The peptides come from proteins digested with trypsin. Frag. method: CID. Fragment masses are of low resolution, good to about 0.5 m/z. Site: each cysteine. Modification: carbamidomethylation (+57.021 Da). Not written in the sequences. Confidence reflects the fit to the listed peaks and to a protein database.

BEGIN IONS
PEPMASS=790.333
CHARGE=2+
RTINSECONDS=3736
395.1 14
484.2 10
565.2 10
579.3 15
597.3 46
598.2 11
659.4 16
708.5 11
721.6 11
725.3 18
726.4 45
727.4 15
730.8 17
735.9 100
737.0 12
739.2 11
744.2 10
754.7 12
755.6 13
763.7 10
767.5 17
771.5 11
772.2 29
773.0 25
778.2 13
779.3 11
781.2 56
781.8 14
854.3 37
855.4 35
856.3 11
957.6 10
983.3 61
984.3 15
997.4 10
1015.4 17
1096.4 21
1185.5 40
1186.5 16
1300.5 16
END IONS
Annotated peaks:
| m/z | ion |
|---|---|
| 395.1 | y3 |
| 565.2 | y5 |
| 725.3 | y6 |
| 854.3 | y7 |
| 983.3 | y8 |
| 1096.4 | y9 |
| 484.2 | b5 |
| 597.3 | b6 |
| 726.4 | b7 |
| 1015.4 | b9 |
| 1185.5 | b11 |
| 1300.5 | b12 |
| 579.3 | b6-H2O |
| 997.4 | b9-H2O |
| 781.2 | precursor-H2O++ |
| 598.2 | b6 isotope |
| 727.4 | b7 isotope |
| 984.3 | y8 isotope |
| 1186.5 | b11 isotope |
First choice: TDGPLLEECGLDCT (0.99)
PTMs: only the fixed ones; Molecular formula: C63H102N16O27S2; Calculated mass: 1578.6542 Da; Matched intensity: 54%; Measured neutral mass: 1578.651 Da; Stretches of unproven order: T1-L5, G10-L11, C13-T14